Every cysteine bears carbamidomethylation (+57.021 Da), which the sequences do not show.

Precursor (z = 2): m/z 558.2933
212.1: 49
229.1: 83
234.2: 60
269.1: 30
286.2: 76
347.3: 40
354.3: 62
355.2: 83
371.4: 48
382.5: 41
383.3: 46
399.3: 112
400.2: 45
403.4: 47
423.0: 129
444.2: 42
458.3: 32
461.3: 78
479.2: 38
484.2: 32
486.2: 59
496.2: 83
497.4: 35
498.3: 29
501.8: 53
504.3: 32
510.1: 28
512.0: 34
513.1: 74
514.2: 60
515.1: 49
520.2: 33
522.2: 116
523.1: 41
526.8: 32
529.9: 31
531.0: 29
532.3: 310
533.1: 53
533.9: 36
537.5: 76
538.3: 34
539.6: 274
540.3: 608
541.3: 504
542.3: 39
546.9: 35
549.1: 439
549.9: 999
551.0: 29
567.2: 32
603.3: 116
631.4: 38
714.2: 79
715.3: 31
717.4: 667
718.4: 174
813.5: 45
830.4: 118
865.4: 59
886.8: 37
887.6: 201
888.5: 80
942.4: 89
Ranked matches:
- NNGINAANLSK | 99%
PTMs: none
Elemental formula: C45H78N16O17
Calculated mass: 1114.5731 Da
Explained intensity: 41%
Backbone bonds with an ion: 8 of 10
From protein: Flagellar filament 41 kDa core protein (fla, P11089)
Organism: Borreliella burgdorferi
Assigned peaks:
- y7+, 717.4
- parent-H2O++, 549.1
- y5+, 532.3
- y9+, 887.6
- y7+ iso1, 718.4
- y8+, 830.4
- y6+, 603.3
- b4+, 399.3
- b2+, 229.1
- b5-NH3+, 496.2
- y9+ iso1, 888.5
- y4+, 461.3
- b3+, 286.2
- y2+, 234.2
- b9-NH3+, 865.4
- y5+ iso1, 533.1
- b2-NH3+, 212.1
- y8-NH3+, 813.5
- y3+, 347.3
- b5-NH3+ iso1, 497.4
- b6-NH3+, 567.2
- b3-NH3+, 269.1

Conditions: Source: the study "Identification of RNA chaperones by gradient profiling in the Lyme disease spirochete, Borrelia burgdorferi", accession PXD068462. This sample is of Borreliella burgdorferi origin. Conditions of this sample: run type: fraction series; strain: B31-5A4; material: cell lysate; medium: BSK-II medium; extract: glycerol gradient 10-40% fraction; fraction: fraction 3. Protease: trypsin. For these measurements the instrument was LTQ Orbitrap Velos and fragmentation was done by CID. Fragment m/z values are accurate only to about 0.5.